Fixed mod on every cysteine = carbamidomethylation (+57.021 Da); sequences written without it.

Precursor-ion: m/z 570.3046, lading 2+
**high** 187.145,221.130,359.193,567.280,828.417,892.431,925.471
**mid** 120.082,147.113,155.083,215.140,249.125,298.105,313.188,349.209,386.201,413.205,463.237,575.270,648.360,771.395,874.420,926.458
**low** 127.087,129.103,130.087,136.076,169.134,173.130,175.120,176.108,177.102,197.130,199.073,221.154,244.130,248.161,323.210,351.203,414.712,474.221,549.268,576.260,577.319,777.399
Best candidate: TLPGPVTDPS(fo)K [fairly high, 90%]
Precursor mass error: +6.7 ppm; Matched intensity: 53%; Bonds covered: 7 of 10
Fragment annotation:
147.113 y1
359.193 y3
474.221 y4
575.270 y5
771.395 y7
386.201 y7^2
828.417 y8
414.712 y8^2
925.471 y9
463.237 y9^2
215.140 b2
129.103 y1-H2O
130.087 y1-NH3
244.130 y2-H2O
197.130 b2-H2O
351.203 b4-H2O
187.145 a2
127.087 int. PG-CO
155.083 int. PG
413.205 int. PVTD
567.280 int. PGPVTD

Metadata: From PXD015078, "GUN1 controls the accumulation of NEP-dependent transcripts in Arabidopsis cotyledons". Organism: Arabidopsis thaliana. The sample: strain: Col-0; genotype: wild type; material: seedlings (cotyledons); treatment: lincomycin; time: 6 days after sowing; extract: soluble protein fraction. Digest: trypsin. Acquisition instrument: Q Exactive.